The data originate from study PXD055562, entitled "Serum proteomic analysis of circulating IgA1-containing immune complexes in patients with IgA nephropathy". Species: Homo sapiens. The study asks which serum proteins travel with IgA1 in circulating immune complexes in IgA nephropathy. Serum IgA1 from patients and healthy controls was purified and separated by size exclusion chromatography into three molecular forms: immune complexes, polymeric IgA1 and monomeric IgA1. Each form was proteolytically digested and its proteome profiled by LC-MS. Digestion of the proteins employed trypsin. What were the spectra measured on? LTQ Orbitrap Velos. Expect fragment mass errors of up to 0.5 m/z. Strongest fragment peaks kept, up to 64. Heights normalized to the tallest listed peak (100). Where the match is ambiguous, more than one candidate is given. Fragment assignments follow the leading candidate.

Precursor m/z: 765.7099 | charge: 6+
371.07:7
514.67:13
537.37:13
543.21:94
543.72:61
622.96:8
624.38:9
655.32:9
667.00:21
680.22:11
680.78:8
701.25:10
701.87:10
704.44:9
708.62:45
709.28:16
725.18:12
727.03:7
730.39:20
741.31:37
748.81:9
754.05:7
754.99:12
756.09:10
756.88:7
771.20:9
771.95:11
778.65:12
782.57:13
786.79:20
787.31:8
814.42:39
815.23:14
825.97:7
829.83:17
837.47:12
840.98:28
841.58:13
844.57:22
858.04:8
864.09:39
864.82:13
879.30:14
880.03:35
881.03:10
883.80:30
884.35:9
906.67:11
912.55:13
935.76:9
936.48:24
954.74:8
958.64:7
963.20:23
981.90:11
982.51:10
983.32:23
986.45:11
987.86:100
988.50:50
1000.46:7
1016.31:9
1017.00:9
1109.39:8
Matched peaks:
701.87,y(12)²⁺
787.31,y(14)²⁺
906.67,y(23)³⁺
988.50,b(10)
741.31,b(14)²⁺
Peptide call: IFVGLCQVGAWGCFDEFNRLEERM[Oxidation]LSAVSQQVQCIQEALR (low)